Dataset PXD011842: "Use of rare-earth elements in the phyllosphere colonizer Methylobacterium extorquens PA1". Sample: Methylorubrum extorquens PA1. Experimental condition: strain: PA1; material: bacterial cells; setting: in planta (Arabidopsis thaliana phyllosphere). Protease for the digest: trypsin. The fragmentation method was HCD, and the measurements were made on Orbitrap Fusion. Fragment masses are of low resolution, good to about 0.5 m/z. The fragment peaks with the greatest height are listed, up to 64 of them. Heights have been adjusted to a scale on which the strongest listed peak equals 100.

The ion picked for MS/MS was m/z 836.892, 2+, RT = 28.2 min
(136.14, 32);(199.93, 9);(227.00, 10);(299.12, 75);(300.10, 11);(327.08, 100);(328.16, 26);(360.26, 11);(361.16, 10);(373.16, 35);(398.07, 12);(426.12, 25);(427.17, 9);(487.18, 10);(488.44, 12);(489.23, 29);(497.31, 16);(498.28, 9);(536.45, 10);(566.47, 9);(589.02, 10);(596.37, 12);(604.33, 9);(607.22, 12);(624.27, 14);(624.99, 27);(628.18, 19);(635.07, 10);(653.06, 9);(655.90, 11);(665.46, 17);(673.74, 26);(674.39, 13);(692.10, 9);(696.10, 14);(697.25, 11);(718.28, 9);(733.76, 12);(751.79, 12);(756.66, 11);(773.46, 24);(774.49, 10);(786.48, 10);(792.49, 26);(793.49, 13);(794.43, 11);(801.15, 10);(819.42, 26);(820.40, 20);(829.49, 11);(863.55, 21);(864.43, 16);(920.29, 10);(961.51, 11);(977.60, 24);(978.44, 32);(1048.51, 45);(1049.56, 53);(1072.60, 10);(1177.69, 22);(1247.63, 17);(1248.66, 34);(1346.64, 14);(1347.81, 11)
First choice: YYVAQANAGMDEGRK
Confidence: 99%
Modified residues: none
Theoretical neutral mass: 1671.7675 Da
Cleavages seen: 9 of 14
Taxon: Methylorubrum extorquens
Neutral mass: 1671.769 Da
Identified fragments: a2 299.12 | b2 327.08 | y3 360.26 | a3 398.07 | b3 426.12 | b3 isotope 427.17 | y4 489.23 | b4 497.31 | y11++ 589.02 | y5 604.33 | b5-H2O 607.22 | y12++ 624.27 | y6-NH3 718.28 | y7 792.49 | y7 isotope 793.49 | y8 or b8-H2O 863.55 | y9 977.60 | y10 1048.51 | y12 1247.63 | y13 1346.64 | y13 isotope 1347.81